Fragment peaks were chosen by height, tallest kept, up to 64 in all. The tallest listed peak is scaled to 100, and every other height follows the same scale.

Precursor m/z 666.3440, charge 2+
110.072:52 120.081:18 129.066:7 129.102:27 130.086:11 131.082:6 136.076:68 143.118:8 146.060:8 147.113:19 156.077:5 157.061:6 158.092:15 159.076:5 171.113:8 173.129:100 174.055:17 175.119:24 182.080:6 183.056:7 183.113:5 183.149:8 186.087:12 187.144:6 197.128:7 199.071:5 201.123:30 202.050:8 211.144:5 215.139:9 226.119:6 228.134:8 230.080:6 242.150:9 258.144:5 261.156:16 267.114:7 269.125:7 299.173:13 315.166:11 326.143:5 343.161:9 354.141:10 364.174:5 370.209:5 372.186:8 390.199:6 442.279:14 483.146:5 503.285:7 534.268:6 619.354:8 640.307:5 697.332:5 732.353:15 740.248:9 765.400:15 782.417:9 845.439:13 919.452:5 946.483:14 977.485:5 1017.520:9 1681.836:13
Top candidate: SLNATLNDLENK
P(correct): 99%
Formula: C55H94N16O22
Calculated mass: 1330.6729 Da
Mass error: +0.4 ppm
Share of listed intensity explained: 39%
Bond coverage: 9 of 11
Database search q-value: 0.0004
Measured neutral mass: 1330.673 Da
Specificity: one end was not made by the enzyme
Fragment assignments: 129.102 is y1-H2O, 130.086 is y1-NH3, 147.113 is y1, 173.129 is a2, 183.113 is b2-H2O, 201.123 is b2, 261.156 is y2, 299.173 is int(LNA), 315.166 is b3, 343.161 is int(LND), 372.186 is y3-H2O, 390.199 is y3, 503.285 is y4, 732.353 is y6, 845.439 is y7, 946.483 is y8, 1017.520 is y9

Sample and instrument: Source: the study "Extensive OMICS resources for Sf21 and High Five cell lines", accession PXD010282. The study covers Spodoptera frugiperda and Trichoplusia ni. Sample conditions: strain: Sf21; material: cells; extract: tryptic peptides, high pH reversed-phase prefractionated; method: MaxQuant Andromeda peak list, HCD FTMS. enzyme=trypsin. Fragment m/z values are singly charged equivalents where a charge could be assigned, and as recorded otherwise.